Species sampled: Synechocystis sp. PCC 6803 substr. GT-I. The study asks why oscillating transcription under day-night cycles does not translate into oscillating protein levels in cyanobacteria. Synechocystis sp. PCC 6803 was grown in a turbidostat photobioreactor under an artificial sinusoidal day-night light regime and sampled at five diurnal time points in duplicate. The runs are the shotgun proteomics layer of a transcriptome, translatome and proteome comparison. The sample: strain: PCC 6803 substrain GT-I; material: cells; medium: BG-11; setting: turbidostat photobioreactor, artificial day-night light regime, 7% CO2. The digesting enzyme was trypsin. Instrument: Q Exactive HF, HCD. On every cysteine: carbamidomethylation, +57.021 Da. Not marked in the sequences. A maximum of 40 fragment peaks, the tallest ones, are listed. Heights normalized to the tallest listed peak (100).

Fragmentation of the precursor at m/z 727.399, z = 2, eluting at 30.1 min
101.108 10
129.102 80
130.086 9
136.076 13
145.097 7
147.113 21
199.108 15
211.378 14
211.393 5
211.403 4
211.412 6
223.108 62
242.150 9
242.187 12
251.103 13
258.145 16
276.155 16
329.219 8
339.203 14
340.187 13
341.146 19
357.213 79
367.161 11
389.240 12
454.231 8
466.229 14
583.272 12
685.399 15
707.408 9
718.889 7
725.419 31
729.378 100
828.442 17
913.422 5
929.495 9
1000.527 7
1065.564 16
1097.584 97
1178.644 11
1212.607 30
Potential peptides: {"KLDPATVPQDIEK": "99%"}
PTMs: none
Chemical formula: C64H108N16O22
Calculated monoisotopic mass: 1452.7824 Da
From protein: Transaldolase (tal, P72797)
Location: 265-277
Protein's organism: Synechocystis sp.
Observed mass: 1452.783 Da
Peak identities: 101.11 a1; 129.10 y1-H2O; 130.09 y1-NH3; 147.11 y1; 242.19 b2; 258.15 y2-H2O; 276.16 y2; 329.22 a3; 339.20 b3-H2O; 340.19 b3-NH3; 341.15 internal PQD; 357.21 b3; 389.24 y3; 454.23 internal PQDI; 583.27 internal PQDIE; 707.41 b7-H2O; 718.89 precursor-NH3++; 725.42 b7; 729.38 y6; 828.44 y7; 929.50 y8; 1000.53 y9; 1065.56 b10; 1097.58 y10; 1178.64 b11; 1212.61 y11